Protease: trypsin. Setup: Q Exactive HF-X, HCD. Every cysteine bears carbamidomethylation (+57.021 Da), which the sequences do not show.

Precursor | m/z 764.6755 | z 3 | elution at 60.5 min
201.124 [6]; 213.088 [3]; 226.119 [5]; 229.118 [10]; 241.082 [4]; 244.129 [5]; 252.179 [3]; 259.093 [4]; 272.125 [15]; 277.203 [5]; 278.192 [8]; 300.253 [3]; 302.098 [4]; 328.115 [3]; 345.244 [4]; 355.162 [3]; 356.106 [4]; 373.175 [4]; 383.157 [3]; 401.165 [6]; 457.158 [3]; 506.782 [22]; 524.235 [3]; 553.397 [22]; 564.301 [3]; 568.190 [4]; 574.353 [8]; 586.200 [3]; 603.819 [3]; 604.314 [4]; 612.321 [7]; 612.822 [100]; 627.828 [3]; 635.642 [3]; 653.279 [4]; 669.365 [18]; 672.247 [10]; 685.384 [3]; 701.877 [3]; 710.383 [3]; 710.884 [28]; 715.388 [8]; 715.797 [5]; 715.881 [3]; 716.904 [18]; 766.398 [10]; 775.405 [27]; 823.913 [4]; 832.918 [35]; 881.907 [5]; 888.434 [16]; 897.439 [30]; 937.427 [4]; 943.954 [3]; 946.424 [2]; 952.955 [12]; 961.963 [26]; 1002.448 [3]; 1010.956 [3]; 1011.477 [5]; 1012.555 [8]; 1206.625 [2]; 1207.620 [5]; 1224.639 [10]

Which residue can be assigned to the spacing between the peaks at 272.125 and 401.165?
The two peaks differ by 129.040; this matches glutamate (E), residue mass 129.043.

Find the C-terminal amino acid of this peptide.
Arginine, i.e. R.

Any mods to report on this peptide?
Yes, it has phosphorylation on T8, a heavy SILAC label on R17 and a heavy SILAC label on R19.

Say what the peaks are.
612.822 [y10++] | 832.918 [y14-H3PO4++] | 897.439 [y15-H3PO4++] | 710.884 [y12-H3PO4++] | 775.405 [y13-H3PO4++] | 961.963 [y16-H3PO4++] | 506.782 [y8++] | 553.397 [y4] | 669.365 [y11++] | 272.125 [b3] | 672.247 [internal-PDSEQD] | 1224.639 [y10] | 229.118 [internal-VE] | 1012.555 [y8] | 278.192 [y2] | 401.165 [b4] | 201.124 [internal-VE-CO] | 244.129 [a3] | 1207.620 [y10-NH3] | 277.203 [y4++] | 881.907 [y14++] | 604.314 [y10-NH3++] | 259.093 [internal-EE] | 373.175 [a4] | 241.082 [internal-EE-H2O] | 937.427 [y15-H2O++] | 603.819 [y10-H2O++] | 1010.956 [y16++] | 213.088 [internal-PD] | 383.157 [b4-H2O] | 564.301 [y9++] | 1206.625 [y10-H2O] | 946.424 [y15++]

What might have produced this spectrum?
GDVEEDET(+79.97)IPDSEQDIR(+6.02)PR(+6.02), probability 99%

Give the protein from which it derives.
Transportin-1 (TNPO1, Q92973), residues 328 to 346.

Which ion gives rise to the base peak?
m/z 612.822 is assigned as y10++, that is, the last 10 residues (PDSEQDIRPR), charge 2+.